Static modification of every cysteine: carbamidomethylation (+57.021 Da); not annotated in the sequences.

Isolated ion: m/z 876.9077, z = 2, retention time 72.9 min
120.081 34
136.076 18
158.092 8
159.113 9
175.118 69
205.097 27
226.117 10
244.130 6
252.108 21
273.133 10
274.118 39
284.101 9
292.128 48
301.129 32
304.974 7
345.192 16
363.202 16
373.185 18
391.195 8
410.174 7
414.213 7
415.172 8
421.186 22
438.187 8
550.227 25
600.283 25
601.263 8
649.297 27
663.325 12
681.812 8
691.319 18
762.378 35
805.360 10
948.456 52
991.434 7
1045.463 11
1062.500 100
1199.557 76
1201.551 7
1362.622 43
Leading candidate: FGSVYHNWLVEMDR (near certain)
Modified residues: none
Calculated monoisotopic mass: 1751.8090 Da
Precursor error: -4.6 ppm
Cleavages seen: 11 of 13
Precursor neutral mass: 1751.801 Da
Assignments: 175.12 -> y1, 421.19 -> y3, 550.23 -> y4, 649.30 -> y5, 762.38 -> y6, 948.46 -> y7, 1062.50 -> y8, 1199.56 -> y9, 600.28 -> y9²⁺, 1362.62 -> y10, 681.81 -> y10²⁺, 205.10 -> b2, 292.13 -> b3, 391.20 -> b4, 691.32 -> b6, 805.36 -> b7, 991.43 -> b8, 158.09 -> y1-NH3, 274.12 -> b3-H2O, 373.19 -> b4-H2O, 363.20 -> a4, 663.33 -> a6, 226.12 -> internal-GSV-H2O, 244.13 -> internal-GSV, 252.11 -> internal-HN, 273.13 -> internal-YH-CO, 301.13 -> internal-YH, 414.21 -> internal-NWL, 415.17 -> internal-YHN, 438.19 -> internal-HNW, 120.08 -> immonium F, 136.08 -> immonium Y

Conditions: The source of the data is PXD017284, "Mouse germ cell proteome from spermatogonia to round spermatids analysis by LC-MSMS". The specimen is from Mus musculus. Proteomic profiling of mouse male germ cells isolated at nine sub-stages of spermatogenesis, from spermatogonia through meiosis to round spermatids. Each sample's peptides were split into five high-pH fractions and each fraction was analysed three times. Sample details: material: male germ cells; fraction: fraction 4. Digestion was done with trypsin. Instrument used: Q Exactive HF. Fragmentation used: HCD.